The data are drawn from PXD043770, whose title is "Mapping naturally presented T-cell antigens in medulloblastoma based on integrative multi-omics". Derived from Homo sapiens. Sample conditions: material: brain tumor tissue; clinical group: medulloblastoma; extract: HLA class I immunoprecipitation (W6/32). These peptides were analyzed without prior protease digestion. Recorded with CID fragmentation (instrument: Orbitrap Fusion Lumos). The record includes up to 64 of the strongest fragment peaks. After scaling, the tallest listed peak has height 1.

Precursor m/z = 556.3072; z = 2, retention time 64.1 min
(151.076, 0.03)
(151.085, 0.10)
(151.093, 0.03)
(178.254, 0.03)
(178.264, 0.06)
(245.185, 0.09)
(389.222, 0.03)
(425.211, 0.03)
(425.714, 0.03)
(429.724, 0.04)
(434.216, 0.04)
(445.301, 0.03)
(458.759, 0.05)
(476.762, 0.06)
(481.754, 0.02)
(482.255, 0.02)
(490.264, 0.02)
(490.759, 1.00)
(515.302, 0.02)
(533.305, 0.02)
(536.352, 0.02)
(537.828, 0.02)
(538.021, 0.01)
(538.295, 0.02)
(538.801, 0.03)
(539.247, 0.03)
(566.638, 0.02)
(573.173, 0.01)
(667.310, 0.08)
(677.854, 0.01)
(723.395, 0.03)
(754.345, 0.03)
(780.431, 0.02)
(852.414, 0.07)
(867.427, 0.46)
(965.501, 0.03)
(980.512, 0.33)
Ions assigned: y2 +LL (245.185), y4 +SL (445.301), y6 +DY (723.395), b3 +KIM(+15.99) (389.222), b5 +DY (667.310), b6 +S (754.345), b7 +L (867.427), b7++ (434.216), b8 +L (980.512), b8++ (490.759), y7-H2O (852.414), y8-H2O (965.501), b7-H2O++ (425.211), b8-H2O++ (481.754), b7-H2O++ isotope (425.714), b8-H2O++ isotope (482.255)
Best hit: KIM(+15.99)DYSLLL, probability 99%
Modified residues: oxidation on M3
Calculated mass: 1110.5995 Da
Matched intensity: 79%
Bonds covered: 5 of 8
Measured neutral mass: 1110.600 Da
Stretches of unproven order: K1-M3, D4-Y5